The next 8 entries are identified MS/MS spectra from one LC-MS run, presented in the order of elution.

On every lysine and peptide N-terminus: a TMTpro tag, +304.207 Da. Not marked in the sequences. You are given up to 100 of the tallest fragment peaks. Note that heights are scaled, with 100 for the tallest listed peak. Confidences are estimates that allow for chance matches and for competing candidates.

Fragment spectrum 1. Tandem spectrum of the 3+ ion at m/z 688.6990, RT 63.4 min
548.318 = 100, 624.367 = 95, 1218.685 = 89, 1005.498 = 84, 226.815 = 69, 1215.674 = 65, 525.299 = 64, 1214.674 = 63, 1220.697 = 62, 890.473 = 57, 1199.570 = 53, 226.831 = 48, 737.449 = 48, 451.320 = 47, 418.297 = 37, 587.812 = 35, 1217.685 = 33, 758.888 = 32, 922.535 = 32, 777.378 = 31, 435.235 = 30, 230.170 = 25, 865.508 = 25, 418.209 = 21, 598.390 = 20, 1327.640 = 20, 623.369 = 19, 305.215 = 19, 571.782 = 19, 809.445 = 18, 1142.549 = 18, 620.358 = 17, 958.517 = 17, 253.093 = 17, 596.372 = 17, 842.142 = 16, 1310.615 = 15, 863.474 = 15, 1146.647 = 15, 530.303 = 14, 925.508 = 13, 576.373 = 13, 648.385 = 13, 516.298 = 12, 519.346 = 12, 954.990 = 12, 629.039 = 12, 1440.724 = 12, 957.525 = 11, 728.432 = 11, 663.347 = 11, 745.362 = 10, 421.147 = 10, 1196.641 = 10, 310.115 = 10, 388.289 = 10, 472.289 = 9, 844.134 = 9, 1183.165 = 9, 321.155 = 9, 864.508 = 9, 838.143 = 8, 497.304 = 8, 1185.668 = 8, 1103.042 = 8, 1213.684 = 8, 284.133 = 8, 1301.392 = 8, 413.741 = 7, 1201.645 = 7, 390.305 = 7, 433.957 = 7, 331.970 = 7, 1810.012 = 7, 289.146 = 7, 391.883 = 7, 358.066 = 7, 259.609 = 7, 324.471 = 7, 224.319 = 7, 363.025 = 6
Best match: GYVLQGHDINDLPYR - 99%
Monoisotopic mass: 2063.0761 Da
Error: -0.4 ppm
Matched intensity: 46%
Bond coverage: 10 of 14
Peak identities:
- int(HD), 253.093
- intact tag, 305.215
- int(GHD), 310.115
- y2-17, 321.155
- y3-17, 418.209
- y3, 435.235
- a2, 497.304
- b2, 525.299
- b7^2, 530.303
- y4, 548.318
- y9^2, 571.782
- b8^2, 587.812
- a3, 596.372
- b3, 624.367
- y5, 663.347
- b4, 737.449
- b11^2, 758.888
- b5, 865.508
- y7, 890.473
- b6, 922.535
- y8, 1005.498
- y9, 1142.549
- y10, 1199.570
- y11-17, 1310.615
- y11, 1327.640
- y12, 1440.724

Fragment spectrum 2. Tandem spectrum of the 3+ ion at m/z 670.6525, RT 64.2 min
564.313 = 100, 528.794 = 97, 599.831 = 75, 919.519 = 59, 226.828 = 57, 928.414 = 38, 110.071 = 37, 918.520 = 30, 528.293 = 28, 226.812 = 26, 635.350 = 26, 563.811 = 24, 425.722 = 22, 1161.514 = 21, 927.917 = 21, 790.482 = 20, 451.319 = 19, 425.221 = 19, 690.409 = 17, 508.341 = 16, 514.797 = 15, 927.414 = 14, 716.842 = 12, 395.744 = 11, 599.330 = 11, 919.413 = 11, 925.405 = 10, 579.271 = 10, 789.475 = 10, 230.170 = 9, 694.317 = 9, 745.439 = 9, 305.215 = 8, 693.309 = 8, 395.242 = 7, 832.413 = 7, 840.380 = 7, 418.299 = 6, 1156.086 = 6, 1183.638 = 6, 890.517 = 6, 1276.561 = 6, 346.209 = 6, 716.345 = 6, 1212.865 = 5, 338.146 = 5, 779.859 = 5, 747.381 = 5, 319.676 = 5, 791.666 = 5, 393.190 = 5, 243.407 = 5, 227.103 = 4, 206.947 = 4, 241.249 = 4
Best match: RDTGDAYSFNWSMR - 90%
Monoisotopic mass: 2008.9386 Da
Error: -1.5 ppm
Matched intensity: 10%
Bond coverage: 6 of 13
Peak identities:
- intact tag, 305.215
- y3, 393.190
- b5^2, 425.221
- y4, 579.271
- y5, 693.309
- b10^2, 716.345
- b5-17, 832.413
- y6, 840.380
- y7, 927.414
- y9, 1161.514

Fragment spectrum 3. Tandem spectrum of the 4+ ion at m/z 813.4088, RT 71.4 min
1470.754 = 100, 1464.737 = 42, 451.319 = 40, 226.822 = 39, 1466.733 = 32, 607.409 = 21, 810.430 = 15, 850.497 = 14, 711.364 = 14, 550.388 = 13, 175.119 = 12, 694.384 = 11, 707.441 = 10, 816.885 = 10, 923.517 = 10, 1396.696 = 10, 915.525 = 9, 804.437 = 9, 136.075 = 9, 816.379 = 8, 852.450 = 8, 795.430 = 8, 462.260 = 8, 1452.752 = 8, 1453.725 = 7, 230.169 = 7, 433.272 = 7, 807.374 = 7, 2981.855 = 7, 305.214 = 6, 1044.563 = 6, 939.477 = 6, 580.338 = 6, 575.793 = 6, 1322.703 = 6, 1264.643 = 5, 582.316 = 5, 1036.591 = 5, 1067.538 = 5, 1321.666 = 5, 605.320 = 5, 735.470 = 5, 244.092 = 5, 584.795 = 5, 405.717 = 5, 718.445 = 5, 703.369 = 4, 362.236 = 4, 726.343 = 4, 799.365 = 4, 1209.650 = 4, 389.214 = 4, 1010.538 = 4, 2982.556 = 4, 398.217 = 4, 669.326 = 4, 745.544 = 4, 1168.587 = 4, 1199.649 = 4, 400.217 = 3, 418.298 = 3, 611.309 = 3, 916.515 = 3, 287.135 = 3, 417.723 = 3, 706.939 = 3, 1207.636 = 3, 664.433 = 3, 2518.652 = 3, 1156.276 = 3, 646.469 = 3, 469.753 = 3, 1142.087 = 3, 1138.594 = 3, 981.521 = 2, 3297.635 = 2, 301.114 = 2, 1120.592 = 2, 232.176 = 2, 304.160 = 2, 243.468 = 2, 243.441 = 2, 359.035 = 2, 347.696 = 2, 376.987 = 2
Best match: QFNTGSQTADNYYASVYSVDQGVK - 99%
Monoisotopic mass: 3249.6075 Da
Error: -0.4 ppm
Matched intensity: 28%
Bond coverage: 16 of 23
Peak identities:
- imm. Y, 136.075
- int(ADN), 301.114
- intact tag, 305.214
- b1, 433.272
- y1, 451.319
- y2, 550.388
- b2, 580.338
- y3, 607.409
- b3, 694.384
- y4-17, 718.445
- y4, 735.470
- b4, 795.430
- y12^2, 810.430
- y5, 850.497
- b5, 852.450
- b6, 939.477
- y7, 1036.591
- b7, 1067.538
- b8, 1168.587
- y8, 1199.649
Probable second peptide in the scan: GGYEVLSQALER/2 at m/z 813.44, with y1 175.119, y2 304.160, b3 582.316, y6 703.369, b4 711.364, y8 915.525, b6 923.517, b7 1010.538, y9 1044.563, y11 1264.643

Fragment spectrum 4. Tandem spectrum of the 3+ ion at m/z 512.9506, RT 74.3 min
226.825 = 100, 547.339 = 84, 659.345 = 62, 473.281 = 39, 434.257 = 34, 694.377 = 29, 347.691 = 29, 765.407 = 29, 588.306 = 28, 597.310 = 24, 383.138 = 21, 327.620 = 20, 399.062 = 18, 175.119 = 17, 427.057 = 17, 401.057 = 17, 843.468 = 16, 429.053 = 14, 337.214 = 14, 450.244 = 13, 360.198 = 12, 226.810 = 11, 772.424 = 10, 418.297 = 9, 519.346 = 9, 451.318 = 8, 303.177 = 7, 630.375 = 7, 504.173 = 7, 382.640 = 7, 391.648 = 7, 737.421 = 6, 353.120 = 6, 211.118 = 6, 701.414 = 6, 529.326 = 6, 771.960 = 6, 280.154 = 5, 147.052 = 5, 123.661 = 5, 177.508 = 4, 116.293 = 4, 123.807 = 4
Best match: EIM(+15.99)ALADLANR - 99%
Monoisotopic mass: 1535.8302 Da
Error: -0.2 ppm
Matched intensity: 50%
Bond coverage: 9 of 10
Peak identities:
- y1, 175.119
- y3, 360.198
- b1, 434.257
- y4, 473.281
- a2, 519.346
- b2-18, 529.326
- b2, 547.339
- y5, 588.306
- b3-64, 630.375
- y6, 659.345
- b3, 694.377
- b4-64, 701.414
- a4, 737.421
- b4, 765.407
- y7, 772.424
- y8, 843.468

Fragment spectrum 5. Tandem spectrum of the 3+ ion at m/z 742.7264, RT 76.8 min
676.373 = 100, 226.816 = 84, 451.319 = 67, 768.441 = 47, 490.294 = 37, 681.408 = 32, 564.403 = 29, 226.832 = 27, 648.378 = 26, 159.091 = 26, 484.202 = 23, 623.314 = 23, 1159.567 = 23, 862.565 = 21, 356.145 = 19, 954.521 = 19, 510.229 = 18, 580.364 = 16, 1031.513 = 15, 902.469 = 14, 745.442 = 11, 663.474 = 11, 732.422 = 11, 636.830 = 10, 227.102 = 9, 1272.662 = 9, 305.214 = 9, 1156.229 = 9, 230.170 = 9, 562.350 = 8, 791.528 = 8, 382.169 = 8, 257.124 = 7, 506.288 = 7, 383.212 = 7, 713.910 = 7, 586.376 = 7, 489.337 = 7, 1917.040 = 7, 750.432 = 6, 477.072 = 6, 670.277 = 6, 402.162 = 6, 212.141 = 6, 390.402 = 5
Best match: GQWPEEQLWSTEK - 99%
Monoisotopic mass: 2225.1614 Da
Error: -1.8 ppm
Matched intensity: 59%
Bond coverage: 10 of 12
Peak identities:
- imm. W, 159.091
- int(PE), 227.102
- intact tag, 305.214
- int(PEE), 356.145
- y1, 451.319
- int(PEEQ), 484.202
- b2, 490.294
- y2-18, 562.350
- y2, 580.364
- a3, 648.378
- b3, 676.373
- y3, 681.408
- y4-18, 750.432
- y4, 768.441
- b5, 902.469
- y5, 954.521
- b6, 1031.513
- b7, 1159.567
- b8, 1272.662

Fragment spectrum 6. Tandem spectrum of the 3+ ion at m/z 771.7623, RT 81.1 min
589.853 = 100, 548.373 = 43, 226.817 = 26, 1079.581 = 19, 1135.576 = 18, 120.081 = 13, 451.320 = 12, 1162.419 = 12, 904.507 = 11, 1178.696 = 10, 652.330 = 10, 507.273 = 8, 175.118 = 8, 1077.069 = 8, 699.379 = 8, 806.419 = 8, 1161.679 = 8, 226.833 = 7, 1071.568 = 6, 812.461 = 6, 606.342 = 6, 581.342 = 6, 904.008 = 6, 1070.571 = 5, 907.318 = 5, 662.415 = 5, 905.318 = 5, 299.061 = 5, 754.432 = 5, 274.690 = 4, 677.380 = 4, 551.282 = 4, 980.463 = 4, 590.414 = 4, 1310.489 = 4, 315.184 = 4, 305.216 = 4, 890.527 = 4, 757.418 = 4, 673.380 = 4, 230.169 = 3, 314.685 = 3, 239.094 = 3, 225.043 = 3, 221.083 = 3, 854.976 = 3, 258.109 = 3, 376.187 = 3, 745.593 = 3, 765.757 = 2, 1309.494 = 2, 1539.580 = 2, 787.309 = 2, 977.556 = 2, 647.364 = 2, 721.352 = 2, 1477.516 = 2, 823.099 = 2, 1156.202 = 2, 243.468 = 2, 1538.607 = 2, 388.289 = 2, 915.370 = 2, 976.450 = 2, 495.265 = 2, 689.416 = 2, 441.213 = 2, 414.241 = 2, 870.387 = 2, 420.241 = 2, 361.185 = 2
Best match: SDVAETLDPLRLPLQGER - 99%
Monoisotopic mass: 2312.2661 Da
Error: -0.4 ppm
Matched intensity: 44%
Bond coverage: 10 of 17
Peak identities:
- y1, 175.118
- intact tag, 305.216
- y3, 361.185
- b2, 507.273
- y10-17^2, 581.342
- y10^2, 589.853
- b3, 606.342
- y11^2, 647.364
- b4, 677.380
- y6, 699.379
- y13^2, 754.432
- precursor-18^3, 765.757
- b5, 806.419
- y7, 812.461
- y16^2, 904.008
- b14-17^2, 904.507
- b8, 1135.576
- y10-17, 1161.679
- y10, 1178.696

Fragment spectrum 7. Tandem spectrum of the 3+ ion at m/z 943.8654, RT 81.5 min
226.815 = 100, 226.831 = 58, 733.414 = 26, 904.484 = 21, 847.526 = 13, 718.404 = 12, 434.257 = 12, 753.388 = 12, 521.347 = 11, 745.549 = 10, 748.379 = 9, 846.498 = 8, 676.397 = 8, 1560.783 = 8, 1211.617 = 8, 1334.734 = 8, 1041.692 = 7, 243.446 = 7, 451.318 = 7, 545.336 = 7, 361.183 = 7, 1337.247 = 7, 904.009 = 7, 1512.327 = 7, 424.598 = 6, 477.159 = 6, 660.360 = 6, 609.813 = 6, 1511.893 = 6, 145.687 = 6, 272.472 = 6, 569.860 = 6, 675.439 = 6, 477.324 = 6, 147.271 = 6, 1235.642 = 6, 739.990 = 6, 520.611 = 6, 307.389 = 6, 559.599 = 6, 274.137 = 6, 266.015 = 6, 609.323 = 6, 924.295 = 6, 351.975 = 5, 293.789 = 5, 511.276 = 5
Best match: ENGLWIVEAEDIDTGKK - 90%
Monoisotopic mass: 2828.5742 Da
Error: +0.1 ppm
Matched intensity: 16%
Bond coverage: 6 of 16
Peak identities:
- b1, 434.257
- y1, 451.318
- y4^2, 521.347
- y5-18^2, 569.860
- b4, 718.404
- b5, 904.484
- y4, 1041.692
- b11, 1560.783

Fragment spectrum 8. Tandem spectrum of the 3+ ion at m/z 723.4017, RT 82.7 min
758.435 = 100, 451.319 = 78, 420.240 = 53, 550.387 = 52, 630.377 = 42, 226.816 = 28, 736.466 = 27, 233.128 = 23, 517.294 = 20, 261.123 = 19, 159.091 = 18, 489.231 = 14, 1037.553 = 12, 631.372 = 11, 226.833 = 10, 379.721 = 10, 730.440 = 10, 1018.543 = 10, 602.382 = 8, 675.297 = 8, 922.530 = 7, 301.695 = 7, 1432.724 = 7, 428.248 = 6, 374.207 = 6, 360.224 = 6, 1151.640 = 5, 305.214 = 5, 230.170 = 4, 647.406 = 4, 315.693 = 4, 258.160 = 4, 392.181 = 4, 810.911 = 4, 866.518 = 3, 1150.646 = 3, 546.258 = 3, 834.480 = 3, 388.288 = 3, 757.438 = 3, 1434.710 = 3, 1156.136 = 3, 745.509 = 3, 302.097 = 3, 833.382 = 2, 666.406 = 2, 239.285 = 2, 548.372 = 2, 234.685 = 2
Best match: DPIQPYIDGEWVK - 99%
Monoisotopic mass: 2167.1811 Da
Error: +1.0 ppm
Matched intensity: 81%
Bond coverage: 10 of 12
Peak identities:
- imm. W, 159.091
- int(PY-28), 233.128
- int(PY), 261.123
- int(DGE), 302.097
- intact tag, 305.214
- y3-17^2, 360.224
- int(PYI), 374.207
- int(YID), 392.181
- b1, 420.240
- y1, 451.319
- int(PYID), 489.231
- b2, 517.294
- int(PYIDG), 546.258
- y2, 550.387
- a3, 602.382
- b3, 630.377
- int(PYIDGE), 675.297
- a4, 730.440
- y3, 736.466
- b4, 758.435
- y5, 922.530
- b6, 1018.543
- y6, 1037.553
- y7, 1150.646
- b10, 1432.724

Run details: Protease for the digest: trypsin. Spectra from Orbitrap Fusion Lumos.